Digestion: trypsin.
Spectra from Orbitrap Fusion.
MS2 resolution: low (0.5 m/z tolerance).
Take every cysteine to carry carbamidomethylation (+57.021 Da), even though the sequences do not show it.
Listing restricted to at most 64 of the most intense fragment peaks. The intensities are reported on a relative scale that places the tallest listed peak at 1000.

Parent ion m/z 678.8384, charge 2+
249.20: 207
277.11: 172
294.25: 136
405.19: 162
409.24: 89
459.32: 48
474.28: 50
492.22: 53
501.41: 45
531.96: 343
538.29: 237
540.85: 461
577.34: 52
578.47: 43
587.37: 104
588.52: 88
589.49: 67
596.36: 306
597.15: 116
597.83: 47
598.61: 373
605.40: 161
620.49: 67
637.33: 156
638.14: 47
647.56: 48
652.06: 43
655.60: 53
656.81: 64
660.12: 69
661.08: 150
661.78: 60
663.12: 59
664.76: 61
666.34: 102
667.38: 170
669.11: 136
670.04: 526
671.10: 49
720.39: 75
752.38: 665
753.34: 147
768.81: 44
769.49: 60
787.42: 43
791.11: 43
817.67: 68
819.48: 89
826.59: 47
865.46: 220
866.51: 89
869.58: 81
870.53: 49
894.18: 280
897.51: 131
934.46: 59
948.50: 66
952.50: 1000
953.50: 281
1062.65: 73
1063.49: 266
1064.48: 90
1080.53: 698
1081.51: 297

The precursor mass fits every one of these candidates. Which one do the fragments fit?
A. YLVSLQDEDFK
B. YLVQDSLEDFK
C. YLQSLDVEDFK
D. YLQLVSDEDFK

C, that is, YLQSLDVEDFK.

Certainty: secure, 99%
Interpreted peaks:
ion	m/z
y2	294.25
y3	409.24
y4	538.29
y5	637.33
y6	752.38
y7	865.46
y8	952.50
y9	1080.53
y9^2	540.85
b2	277.11
b3	405.19
b4	492.22
b5	605.40
b6	720.39
b7	819.48
b8	948.50
b9	1063.49
y8-H2O	934.46
y9-H2O	1062.65
y9-H2O^2	531.96
b4-H2O	474.28
b5-H2O	587.37
a2	249.20
a5	577.34
prec-H2O^2	670.04
y5 13C	638.14
y6 13C	753.34
y7 13C	866.51
y8 13C	953.50
b9 13C	1064.48
y9 13C	1081.51